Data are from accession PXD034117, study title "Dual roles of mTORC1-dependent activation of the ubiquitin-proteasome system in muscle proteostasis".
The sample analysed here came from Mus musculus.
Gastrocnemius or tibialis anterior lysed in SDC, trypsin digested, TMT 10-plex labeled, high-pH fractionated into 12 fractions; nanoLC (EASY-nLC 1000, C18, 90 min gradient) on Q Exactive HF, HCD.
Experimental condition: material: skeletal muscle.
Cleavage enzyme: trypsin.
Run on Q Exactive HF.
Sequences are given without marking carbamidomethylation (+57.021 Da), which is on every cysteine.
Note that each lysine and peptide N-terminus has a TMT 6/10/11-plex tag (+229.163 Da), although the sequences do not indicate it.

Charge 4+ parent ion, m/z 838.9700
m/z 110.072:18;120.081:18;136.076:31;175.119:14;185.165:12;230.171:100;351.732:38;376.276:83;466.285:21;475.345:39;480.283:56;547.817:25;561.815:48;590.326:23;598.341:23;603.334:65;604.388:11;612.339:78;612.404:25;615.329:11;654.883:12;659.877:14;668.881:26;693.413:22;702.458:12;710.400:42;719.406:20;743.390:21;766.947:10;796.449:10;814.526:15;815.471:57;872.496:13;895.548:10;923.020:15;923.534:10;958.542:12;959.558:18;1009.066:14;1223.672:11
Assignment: KDAGEYTITATNPFGTKEEHVK [99%]
Mods: only the fixed ones | Molecular formula: C139[13C]16H246N32[15N]4O45 | Calculated monoisotopic mass: 3351.8486 Da | Error: +0.7 ppm | Bond coverage: 14 of 21 | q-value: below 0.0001 | Source protein: Titin (Ttn, A2ASS6) | Residues: 22234-22255 | Species: Mus musculus | Neutral mass: 3351.851 Da
Fragment ions: [(376.276, "y1"), (475.345, "y2"), (612.404, "y3"), (693.413, "y8^2"), (766.947, "y9^2"), (815.471, "y10^2"), (872.496, "y11^2"), (923.020, "y12^2"), (958.542, "y13^2"), (1009.066, "y14^2"), (702.458, "b2"), (351.732, "b2^2"), (959.558, "b5"), (480.283, "b5^2"), (561.815, "b6^2"), (1223.672, "b7"), (612.339, "b7^2"), (668.881, "b8^2"), (719.406, "b9^2"), (603.334, "b7-H2O^2"), (659.877, "b8-H2O^2"), (710.400, "b9-H2O^2"), (796.449, "b11-H2O^2"), (110.072, "imm. H"), (120.081, "imm. F"), (136.076, "imm. Y"), (230.171, "whole tag")]